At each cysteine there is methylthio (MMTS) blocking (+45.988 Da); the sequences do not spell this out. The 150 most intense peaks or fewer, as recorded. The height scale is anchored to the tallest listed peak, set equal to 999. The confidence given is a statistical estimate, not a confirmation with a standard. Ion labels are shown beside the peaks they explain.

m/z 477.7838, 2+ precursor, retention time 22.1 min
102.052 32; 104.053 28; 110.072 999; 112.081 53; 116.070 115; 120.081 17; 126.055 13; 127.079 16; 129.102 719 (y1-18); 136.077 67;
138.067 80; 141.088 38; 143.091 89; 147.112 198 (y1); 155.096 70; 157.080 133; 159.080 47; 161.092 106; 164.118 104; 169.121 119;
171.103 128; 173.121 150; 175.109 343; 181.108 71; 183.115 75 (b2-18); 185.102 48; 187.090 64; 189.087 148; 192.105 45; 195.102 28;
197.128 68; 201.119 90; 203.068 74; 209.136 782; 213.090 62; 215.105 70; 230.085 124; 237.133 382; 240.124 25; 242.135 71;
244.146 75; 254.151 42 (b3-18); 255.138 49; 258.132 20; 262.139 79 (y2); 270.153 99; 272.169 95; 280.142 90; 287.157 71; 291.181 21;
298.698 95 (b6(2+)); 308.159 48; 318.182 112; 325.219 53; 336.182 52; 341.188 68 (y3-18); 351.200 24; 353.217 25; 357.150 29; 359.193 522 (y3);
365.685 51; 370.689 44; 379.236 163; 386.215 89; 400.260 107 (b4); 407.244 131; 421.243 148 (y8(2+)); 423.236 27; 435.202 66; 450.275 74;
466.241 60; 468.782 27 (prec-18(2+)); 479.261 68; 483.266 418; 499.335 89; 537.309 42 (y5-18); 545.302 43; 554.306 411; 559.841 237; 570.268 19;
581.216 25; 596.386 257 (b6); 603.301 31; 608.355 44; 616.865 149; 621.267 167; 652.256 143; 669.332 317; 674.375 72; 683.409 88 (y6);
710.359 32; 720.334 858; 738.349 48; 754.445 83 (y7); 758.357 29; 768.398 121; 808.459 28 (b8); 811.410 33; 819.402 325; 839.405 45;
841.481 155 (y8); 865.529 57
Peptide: LSAKPVPDK 0.99
Theoretical neutral mass: 953.5546 Da | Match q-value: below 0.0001 | Order not shown by the fragments: P5-V6

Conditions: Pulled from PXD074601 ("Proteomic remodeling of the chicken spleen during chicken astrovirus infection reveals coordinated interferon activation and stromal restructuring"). Taxonomy: Gallus gallus. The sample: strain: specific-pathogen-free White Leghorn; material: spleen; time: 4 days post-infection. For digestion, trypsin was used. Analysis was carried out on Q Exactive.